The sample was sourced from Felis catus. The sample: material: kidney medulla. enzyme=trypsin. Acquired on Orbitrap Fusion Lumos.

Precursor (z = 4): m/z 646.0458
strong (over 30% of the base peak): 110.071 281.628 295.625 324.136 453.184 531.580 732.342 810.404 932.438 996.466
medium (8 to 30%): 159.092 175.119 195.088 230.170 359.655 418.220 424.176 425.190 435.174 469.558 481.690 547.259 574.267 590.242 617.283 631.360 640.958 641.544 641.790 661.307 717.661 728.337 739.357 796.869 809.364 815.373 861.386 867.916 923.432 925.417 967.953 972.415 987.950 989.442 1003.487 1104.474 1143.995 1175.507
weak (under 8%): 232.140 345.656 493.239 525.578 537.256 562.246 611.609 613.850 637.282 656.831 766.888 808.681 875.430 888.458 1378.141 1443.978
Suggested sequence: HGNSGHGAEDSK[TMT6plex]ADQEANEWGR
Confidence in the match: 99%
Formula: C102[13C]4H158N35[15N]O40; Theoretical neutral mass: 2580.1541 Da; Error: +0.0 ppm; Matched intensity: 87%; Protein's organism: Felis catus; Precursor neutral mass: 2580.154 Da; Order taken from the database: N3-G5
Peak identities:
mz,ion
110.071,imm. H
159.092,imm. W
175.119,y1
195.088,b2
230.170,tag ion
232.140,y2
295.625,b6^2
324.136,b7^2
359.655,b8^2
418.220,y3
424.176,b9^2
425.190,a5
435.174,b5-H2O
453.184,b5
469.558,b12^3
481.690,b10^2
493.239,b13^3
531.580,b14^3
547.259,y4
562.246,a6
574.267,b15^3
590.242,b6
617.283,b16^3
631.360,int. DSK[TMT6plex]A
640.958,b17^3
641.544,precursor-H2O^4
641.790,precursor-NH3^4
661.307,y5
732.342,y6
739.357,b13^2
766.888,y11^2
796.869,b14^2
810.404,y12^2
815.373,y21^3
861.386,y7
867.916,y13^2
923.432,y14-H2O^2
925.417,b16^2
932.438,y14^2
967.953,y15^2
972.415,y8-NH3
987.950,y16-NH3^2
989.442,y8
996.466,y16^2
1104.474,y9
1175.507,y10